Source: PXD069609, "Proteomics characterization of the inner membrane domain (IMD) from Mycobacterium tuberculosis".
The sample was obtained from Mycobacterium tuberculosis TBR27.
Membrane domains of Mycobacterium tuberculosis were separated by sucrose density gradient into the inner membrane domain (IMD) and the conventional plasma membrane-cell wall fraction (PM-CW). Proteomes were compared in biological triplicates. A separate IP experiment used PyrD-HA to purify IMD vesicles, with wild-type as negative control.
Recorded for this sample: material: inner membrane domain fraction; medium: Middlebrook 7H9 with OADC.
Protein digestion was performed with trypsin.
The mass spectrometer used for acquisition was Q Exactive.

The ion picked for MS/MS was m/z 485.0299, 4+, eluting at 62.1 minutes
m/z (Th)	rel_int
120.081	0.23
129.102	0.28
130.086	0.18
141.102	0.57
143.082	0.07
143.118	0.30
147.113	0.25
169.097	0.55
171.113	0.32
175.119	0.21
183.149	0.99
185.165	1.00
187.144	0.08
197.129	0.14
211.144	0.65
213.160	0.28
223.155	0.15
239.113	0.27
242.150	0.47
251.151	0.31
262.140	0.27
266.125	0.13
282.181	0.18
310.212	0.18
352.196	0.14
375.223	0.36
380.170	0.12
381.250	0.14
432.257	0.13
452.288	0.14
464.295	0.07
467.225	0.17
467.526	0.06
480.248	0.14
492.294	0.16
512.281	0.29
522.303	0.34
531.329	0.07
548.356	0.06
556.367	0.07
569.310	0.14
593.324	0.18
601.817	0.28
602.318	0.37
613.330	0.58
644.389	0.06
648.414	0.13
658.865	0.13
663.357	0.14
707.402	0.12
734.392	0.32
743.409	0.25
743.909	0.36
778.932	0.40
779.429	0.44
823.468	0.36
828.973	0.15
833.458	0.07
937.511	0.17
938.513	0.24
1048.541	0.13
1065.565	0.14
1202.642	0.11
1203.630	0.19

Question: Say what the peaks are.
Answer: 147.11 (y1), 262.14 (y2), 375.22 (y3), 512.28 (y4), 613.33 (y5), 823.47 (y7), 937.51 (y8), 1065.57 (y9), 601.82 (y10^2+), 743.41 (y13^2+), 778.93 (y14^2+), 169.10 (b2), 282.18 (b3), 381.25 (b4), 452.29 (b5), 129.10 (y1-H2O), 130.09 (y1-NH3), 1048.54 (y9-NH3), 141.10 (a2), 242.15 (internal VAA), 310.21 (internal PLV), 352.20 (internal LTH), 380.17 (internal HQN), 467.23 (internal THLD), 602.32 (y10^2+ isotope), 743.91 (y13^2+ isotope), 779.43 (y14^2+ isotope)

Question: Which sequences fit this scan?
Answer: APLVAAVLHQNPLTHLDK
Probability correct: 99%

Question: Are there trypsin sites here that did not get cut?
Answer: Missed sites: 0.

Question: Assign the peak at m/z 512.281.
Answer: It is y4 at m/z 512.281: the last 4 residues (HLDK), charge 1+.